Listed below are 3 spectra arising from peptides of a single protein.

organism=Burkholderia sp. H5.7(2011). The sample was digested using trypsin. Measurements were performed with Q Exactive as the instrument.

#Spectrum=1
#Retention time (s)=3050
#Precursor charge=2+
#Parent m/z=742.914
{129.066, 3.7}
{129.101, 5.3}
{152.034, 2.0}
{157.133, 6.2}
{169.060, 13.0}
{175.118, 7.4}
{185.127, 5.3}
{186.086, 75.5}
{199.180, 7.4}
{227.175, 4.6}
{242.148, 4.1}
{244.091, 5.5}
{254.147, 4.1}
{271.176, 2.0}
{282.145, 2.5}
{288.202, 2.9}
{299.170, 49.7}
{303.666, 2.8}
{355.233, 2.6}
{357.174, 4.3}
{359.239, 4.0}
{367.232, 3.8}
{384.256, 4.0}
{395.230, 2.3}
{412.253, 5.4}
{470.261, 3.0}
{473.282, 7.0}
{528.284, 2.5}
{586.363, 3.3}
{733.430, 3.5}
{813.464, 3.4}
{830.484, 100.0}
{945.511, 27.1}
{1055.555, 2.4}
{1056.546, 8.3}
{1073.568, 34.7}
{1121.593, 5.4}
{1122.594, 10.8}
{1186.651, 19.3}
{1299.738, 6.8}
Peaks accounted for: y1 175.118, y2 288.202, y3 359.239, y4 473.282, y5 586.363, y6 733.430, y7 830.484, y8 945.511, y9 1073.568, y10 1186.651, y11 1299.738, b2 186.086, b3 299.170, b4 412.253, y7-NH3 813.464, y9-H2O 1055.555, y9-NH3 1056.546, y9-H2O 2+ 528.284, b2-NH3 169.060, b3-NH3 282.145, b4-NH3 395.230, a3 271.176, a4 384.256, int. AL-CO 157.133, int. AL 185.127, int. LL-CO 199.180, int. LL 227.175, int. QL 242.148, int. QD 244.091, int. QLL 355.233, int. LQD 357.174, int. LLQD 470.261
Possible identities: {"GQLLQDPFLNALR": "99%"}

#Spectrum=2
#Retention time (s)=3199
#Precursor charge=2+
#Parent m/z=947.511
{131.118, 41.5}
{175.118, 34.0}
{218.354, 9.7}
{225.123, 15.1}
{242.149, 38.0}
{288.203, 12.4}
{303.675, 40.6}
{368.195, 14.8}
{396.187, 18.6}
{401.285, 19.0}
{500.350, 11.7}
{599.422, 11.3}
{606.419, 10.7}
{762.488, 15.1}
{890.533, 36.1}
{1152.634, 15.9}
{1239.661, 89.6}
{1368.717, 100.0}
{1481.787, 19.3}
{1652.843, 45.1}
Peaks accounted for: y1 175.118, y2 288.203, y3 401.285, y4 500.350, y5 599.422, y6 762.488, y7 890.533, y9 1152.634, y10 1239.661, y11 1368.717, y12 1481.787, y14 1652.843, b2 242.149, b2-NH3 225.123, b4-NH3 396.187
Possible identities: {"LQGNIESFDQYVVLLR": "99%"}

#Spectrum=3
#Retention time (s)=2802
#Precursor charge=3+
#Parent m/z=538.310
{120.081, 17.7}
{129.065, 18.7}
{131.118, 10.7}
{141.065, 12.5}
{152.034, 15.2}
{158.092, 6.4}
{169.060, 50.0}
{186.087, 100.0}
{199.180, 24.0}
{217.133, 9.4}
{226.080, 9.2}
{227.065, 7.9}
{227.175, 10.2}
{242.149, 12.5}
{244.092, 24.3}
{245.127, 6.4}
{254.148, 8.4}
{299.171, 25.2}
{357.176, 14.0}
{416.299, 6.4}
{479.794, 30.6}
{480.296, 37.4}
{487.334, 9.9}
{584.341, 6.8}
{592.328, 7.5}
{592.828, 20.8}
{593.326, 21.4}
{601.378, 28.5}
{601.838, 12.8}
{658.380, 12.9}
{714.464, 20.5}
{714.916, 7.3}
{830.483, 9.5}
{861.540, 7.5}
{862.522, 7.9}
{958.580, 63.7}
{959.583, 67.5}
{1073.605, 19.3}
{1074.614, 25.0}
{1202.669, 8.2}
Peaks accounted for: y3 416.299, y4 487.334, y5 601.378, y6 714.464, y7 861.540, y8 958.580, y8 2+ 479.794, y9 1073.605, b2 186.087, b3 299.171, y10-H2O 2+ 592.328, y10-NH3 2+ 592.828, b2-NH3 169.060, a2 158.092, int. LL-CO 199.180, int. PF-CO 217.133, int. LL 227.175, int. QL 242.149, int. QD 244.092, int. PF 245.127, int. LQD 357.176, F immonium 120.081, y10-NH3 2+ isotope 593.326, y8 isotope 959.583, y9 isotope 1074.614
Possible identities: {"GQLLQDPFLNALRK": "99%"}

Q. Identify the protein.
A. RNA-binding protein Hfq (hfq, A0A0J5WX68, Burkholderia cepacia).

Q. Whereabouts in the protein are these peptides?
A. GQLLQDPFLNALR (5-17), GQLLQDPFLNALRK (5-18), LQGNIESFDQYVVLLR (33-48).

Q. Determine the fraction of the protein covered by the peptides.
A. The peptides cover 30 of the 79 residues, i.e. 38%.